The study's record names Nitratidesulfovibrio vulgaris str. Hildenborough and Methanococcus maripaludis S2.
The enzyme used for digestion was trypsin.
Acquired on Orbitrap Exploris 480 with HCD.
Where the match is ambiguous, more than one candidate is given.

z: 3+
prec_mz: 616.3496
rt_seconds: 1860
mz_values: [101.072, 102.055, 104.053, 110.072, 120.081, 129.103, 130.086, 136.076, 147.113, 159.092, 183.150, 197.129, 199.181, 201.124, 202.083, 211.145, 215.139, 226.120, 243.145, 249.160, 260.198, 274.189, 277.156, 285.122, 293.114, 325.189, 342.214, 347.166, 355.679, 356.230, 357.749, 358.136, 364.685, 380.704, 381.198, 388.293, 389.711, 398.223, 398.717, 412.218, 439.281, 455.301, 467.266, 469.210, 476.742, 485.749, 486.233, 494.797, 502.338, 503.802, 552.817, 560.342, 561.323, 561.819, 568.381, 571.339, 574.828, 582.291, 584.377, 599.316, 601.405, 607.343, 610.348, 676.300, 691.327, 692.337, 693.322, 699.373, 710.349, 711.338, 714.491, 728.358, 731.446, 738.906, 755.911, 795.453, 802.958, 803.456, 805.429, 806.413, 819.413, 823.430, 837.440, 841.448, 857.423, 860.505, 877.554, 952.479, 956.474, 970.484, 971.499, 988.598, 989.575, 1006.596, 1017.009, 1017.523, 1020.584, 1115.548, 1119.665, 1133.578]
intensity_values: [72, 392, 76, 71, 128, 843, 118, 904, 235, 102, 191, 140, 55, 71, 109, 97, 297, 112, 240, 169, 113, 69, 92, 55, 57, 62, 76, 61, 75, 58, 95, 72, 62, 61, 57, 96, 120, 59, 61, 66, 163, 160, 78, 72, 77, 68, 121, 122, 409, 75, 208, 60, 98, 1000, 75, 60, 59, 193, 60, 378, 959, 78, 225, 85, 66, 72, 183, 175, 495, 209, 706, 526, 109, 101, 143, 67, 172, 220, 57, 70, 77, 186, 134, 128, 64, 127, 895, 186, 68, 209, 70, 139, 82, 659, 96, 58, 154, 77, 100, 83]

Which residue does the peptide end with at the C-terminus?
Lysine (K)

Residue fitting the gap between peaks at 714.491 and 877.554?
The spacing comes out at 163.063. That corresponds to tyrosine (Y), residue mass 163.063.

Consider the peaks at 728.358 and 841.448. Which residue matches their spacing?
For a gap of 113.090, the match is leucine or isoleucine (L/I), with residue mass 113.084.

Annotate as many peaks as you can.
ion	m/z
y1 +K	147.113
y2 +L	260.198
y3 +K	388.293
y4 +N	502.338
y5 +V	601.405
y6 +I	714.491
y6²⁺	357.749
y7 +Y	877.554
y7²⁺	439.281
y8 +E	1006.596
y8²⁺	503.802
y9²⁺ +I	560.342
y12²⁺ +NDQ	738.906
y13²⁺ +K	802.958
b6	728.358
b6²⁺	364.685
b7 +I	841.448
b8 +E	970.484
b8²⁺	485.749
y1-H2O	129.103
y1-NH3	130.086
y5-NH3	584.377
y8-H2O	988.598
y8-NH3	989.575
y8-H2O²⁺	494.797
b4-H2O	467.266
b5-H2O	582.291
b6-H2O	710.349
b6-NH3	711.338
b6-H2O²⁺	355.679
b7-H2O	823.430
b7-H2O²⁺	412.218
b8-H2O	952.479
b8-H2O²⁺	476.742
b9-H2O	1115.548
a1	102.055
a2	215.139
parent-H2O³⁺	610.348
int(KN)	243.145
int(YI-CO)	249.160
int(YI)	277.156
int(EY)	293.114
int(VNK)	342.214
int(LKN)	356.230
int(NDQ)	358.136
int(IVNK)	455.301
int(KNDQ)	486.233
imm Q	101.072
imm Y	136.076
y13²⁺ M+1	803.456

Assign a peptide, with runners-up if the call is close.
1. ELKNDQIEYIVNKLK, confident, 99%

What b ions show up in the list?
b6, b7 and b8.

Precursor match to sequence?
The calculated m/z comes out at 616.3473, for an error of +3.8 ppm.

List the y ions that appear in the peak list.
y1, y2, y3, y4, y5, y6, y7, y8, y9, y12 and y13.